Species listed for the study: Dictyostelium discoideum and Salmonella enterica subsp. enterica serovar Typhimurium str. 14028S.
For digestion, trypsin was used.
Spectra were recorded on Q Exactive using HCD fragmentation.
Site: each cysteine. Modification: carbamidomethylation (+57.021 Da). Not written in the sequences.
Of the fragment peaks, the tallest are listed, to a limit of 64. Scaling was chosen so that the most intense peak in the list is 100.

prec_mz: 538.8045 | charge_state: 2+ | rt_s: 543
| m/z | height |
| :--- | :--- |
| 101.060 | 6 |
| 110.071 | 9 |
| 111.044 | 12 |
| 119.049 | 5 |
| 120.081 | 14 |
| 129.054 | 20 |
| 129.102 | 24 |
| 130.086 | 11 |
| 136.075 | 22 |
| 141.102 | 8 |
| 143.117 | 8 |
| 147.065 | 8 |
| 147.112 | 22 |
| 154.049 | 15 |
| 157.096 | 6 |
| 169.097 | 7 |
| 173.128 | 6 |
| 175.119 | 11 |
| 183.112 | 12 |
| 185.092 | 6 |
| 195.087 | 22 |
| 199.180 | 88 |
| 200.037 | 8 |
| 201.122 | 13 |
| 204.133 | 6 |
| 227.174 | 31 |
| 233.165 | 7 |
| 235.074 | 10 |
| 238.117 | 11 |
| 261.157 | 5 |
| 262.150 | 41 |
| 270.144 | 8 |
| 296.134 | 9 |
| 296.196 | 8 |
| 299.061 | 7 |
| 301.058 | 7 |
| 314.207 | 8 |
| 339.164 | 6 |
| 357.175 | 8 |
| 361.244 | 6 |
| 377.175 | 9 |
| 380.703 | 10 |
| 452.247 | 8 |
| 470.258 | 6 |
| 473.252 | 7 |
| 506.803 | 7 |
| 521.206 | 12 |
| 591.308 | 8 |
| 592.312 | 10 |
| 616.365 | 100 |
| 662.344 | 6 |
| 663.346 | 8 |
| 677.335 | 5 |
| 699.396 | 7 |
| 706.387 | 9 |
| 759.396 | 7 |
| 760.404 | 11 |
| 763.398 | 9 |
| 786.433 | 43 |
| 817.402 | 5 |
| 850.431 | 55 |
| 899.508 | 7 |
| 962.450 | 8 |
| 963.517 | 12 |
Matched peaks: {"147.112": "y1+", "361.244": "y3+", "616.365": "y6+", "763.398": "y7+", "850.431": "y8+", "963.517": "y9+", "227.174": "b2+", "314.207": "b3+", "817.402": "b8+", "129.102": "y1-H2O+", "130.086": "y1-NH3+", "699.396": "y7-CH4SO+", "786.433": "y8-CH4SO+", "473.252": "y9-H2O++", "296.196": "b3-H2O+", "199.180": "a2+", "506.803": "precursor-CH4SO++", "357.175": "int PGTT", "470.258": "int PGTTI"}
Candidate sequences:
1. ILSM(+15.99)PGTTIK, probability 99%
Mods: oxidation on M4
Precursor mass error: -0.3 ppm
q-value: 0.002
Source protein: Fatty acyl-CoA synthetase A (fcsA, Q55DR6)
Protein positions: 173-182
Organism: Dictyostelium discoideum
Observed mass: 1075.594 Da